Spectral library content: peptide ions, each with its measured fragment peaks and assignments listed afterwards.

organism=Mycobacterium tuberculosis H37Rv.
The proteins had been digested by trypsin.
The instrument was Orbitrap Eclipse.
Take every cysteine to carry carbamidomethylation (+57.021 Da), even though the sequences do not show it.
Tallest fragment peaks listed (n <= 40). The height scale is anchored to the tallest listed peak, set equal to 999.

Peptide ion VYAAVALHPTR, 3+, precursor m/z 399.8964
110.071 75 imm(H)
112.076 37
120.081 268
130.086 193
136.076 379 imm(Y)
143.118 43
157.097 52
175.107 45
175.120 115 y1
178.054 999
185.165 57
186.088 45
207.113 70
219.150 150
220.984 75
221.129 120
235.111 47
235.145 149 a2
242.150 79 int AAV
255.644 67 y4 2+
301.115 86
303.215 68
347.703 39 y6 2+
356.193 41 y3-NH3
373.220 217 y3
391.195 64
397.241 40 y7 2+
456.257 74
506.221 45
510.279 156 y4
519.290 116
619.306 62
623.363 102 y5
634.317 125
694.399 215 y6
747.400 107
748.402 153
793.468 78 y7
847.468 67
864.504 53 y8
Probability: 99%